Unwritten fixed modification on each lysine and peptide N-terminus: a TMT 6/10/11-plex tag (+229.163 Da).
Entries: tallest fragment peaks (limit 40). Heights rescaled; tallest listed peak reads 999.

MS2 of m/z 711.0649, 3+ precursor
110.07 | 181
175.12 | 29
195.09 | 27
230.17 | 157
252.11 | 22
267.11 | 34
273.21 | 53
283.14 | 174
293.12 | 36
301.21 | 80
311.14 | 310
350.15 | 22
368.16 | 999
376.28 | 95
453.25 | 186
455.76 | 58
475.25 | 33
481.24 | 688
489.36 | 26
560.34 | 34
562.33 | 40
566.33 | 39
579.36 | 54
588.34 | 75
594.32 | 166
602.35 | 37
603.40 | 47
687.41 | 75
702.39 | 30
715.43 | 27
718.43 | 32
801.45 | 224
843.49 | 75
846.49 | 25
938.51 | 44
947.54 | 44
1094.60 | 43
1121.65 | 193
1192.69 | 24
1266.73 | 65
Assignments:
y1 +K	376.28
y2 +L	489.36
y3 +N	603.40
y4 +D	718.43
y5 +Q	846.49
y6 +T	947.54
y7 +F	1094.60
b3 +GMG	475.25
b4 +L	588.34
b5 +V	687.41
b6 +N	801.45
b7 +H	938.51
a4	560.34
immonium H	110.07
whole tag	230.17
Best hit: GMGLVNHVFTQDNLK - confident
PTMs: only the fixed ones | Chemical formula: C89[13C]8H157N23[15N]2O26S | Theoretical neutral mass: 2130.1661 Da | Mass error: +3.2 ppm | Share of listed intensity explained: 25% | Cleavages seen: 12 of 14 | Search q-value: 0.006 | Source protein: Amidophosphoribosyltransferase (PPAT, A0A8I3S068) | Location: 81-95 | Observed mass: 2130.173 Da

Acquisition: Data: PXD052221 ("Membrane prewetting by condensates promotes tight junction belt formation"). The biological source of the sample is Canis lupus familiaris. Recorded for this sample: strain: MDCK-II. Protease for the digest: trypsin. Spectrometer: Orbitrap Fusion Lumos.